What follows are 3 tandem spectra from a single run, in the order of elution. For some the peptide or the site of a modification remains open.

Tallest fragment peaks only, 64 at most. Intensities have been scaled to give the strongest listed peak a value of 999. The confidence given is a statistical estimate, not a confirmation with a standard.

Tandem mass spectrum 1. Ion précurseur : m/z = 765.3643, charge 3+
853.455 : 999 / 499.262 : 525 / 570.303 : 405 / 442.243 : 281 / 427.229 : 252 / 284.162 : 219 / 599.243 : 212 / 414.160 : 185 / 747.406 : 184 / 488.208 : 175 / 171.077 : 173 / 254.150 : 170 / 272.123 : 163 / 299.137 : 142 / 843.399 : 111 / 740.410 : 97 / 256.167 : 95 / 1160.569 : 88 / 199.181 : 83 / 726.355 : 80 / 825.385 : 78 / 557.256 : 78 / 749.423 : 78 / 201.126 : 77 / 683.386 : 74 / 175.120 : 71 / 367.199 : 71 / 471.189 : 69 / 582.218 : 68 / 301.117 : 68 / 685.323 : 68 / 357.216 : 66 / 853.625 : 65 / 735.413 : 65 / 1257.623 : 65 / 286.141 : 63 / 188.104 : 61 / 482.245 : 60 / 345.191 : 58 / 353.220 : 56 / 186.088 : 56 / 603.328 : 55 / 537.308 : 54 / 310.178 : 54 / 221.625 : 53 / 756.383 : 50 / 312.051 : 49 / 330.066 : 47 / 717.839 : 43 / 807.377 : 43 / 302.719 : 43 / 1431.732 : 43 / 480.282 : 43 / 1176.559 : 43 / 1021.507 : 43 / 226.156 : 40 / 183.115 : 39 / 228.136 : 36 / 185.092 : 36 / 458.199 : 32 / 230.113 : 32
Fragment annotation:
mz,ion
853.455,y9
499.262,y5
570.303,y6
442.243,y4
427.229,y9²⁺
284.162,int P(ox)GL
599.243,int P(ox)GQDGQ
171.077,int P(ox)G
272.123,b3
299.137,int P(ox)GQ
843.399,b9
740.410,y8
726.355,y15²⁺
825.385,b9-H2O
557.256,b6
683.386,y7
175.120,y1
367.199,b4-H2O
471.189,int P(ox)GQDG
301.117,int GDQ
685.323,b7
286.141,int GDI
345.191,y3
186.088,int QG
221.625,y4²⁺
717.839,y15-NH3²⁺
1021.507,y11-NH3
Peptide matches: {"VGDIGDQGTP(ox)GQDGQP(ox)GLAGPP(ox)GR": "moderate, 70%"}

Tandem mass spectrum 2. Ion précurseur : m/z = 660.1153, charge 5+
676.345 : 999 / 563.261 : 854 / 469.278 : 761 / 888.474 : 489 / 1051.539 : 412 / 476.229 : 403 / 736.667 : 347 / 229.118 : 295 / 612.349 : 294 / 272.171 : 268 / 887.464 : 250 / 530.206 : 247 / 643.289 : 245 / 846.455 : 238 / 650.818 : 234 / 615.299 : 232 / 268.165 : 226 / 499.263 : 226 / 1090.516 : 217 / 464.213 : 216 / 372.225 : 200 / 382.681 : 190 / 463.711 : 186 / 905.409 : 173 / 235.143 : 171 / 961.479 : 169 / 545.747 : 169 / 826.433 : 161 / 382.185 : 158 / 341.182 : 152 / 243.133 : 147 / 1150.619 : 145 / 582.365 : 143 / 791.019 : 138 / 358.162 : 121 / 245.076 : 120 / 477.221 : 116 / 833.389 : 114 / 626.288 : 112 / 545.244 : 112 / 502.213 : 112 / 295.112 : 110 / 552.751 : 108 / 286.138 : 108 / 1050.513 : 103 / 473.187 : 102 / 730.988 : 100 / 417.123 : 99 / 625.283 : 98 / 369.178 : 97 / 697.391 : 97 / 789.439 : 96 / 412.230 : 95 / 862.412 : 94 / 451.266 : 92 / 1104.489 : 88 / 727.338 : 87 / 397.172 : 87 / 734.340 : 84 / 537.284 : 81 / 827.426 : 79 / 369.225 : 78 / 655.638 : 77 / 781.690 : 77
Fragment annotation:
mz,ion
469.278,y5
736.667,b19³⁺
372.225,y4
905.409,b23³⁺
235.143,y5²⁺
826.433,y8
582.365,y6
791.019,b20³⁺
697.391,y7
1104.489,b19²⁺
Peptide matches: {"NEHGNHSEPLLAEHNRNEEYVEDLPPAGK via the M+1 peak": "strong, 90%"}
Intensity explained: 18%

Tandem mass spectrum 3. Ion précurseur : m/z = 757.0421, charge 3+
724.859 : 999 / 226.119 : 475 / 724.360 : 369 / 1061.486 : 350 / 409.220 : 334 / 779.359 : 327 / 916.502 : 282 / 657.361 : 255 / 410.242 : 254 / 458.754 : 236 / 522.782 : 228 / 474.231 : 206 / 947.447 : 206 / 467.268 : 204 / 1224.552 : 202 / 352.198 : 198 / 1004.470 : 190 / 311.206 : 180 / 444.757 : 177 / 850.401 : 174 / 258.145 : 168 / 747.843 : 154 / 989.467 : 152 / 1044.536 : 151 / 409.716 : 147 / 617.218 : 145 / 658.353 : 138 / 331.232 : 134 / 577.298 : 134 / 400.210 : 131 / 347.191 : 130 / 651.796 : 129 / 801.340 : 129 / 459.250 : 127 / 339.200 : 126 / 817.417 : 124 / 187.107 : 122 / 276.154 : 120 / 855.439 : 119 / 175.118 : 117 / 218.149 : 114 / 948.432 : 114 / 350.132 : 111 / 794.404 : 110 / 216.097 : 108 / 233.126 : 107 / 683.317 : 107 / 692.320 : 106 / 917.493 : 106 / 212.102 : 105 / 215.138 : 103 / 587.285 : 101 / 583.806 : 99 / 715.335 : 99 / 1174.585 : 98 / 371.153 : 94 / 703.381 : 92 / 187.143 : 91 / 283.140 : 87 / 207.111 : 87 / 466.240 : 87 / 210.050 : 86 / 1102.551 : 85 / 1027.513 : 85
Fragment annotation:
mz,ion
226.119,int GPA
1061.486,y11
409.220,b7²⁺
779.359,y7
916.502,b8
458.754,b8²⁺
522.782,b9²⁺
474.231,y9²⁺
947.447,y9
1224.552,y12
352.198,b3
1004.470,y10
850.401,y8
617.218,int PASDMD
331.232,y3
577.298,y5
400.210,b7-H2O²⁺
817.417,b7
218.149,y2
692.320,y6
212.102,int GGP
215.138,b2
371.153,int PASD
703.381,b6
187.143,a2
283.140,int GGPA
466.240,int IHTN
1027.513,b9-NH3
Peptide matches: {"ITHIHTNVQYGGPASDMDIAK via the M+1 peak": "very strong, 99%"}
Intensity explained: 46%

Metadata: The study's record names Caenorhabditis elegans and Homo sapiens. For digestion, trypsin was used. MS/MS on Q Exactive HF, fragmentation by HCD.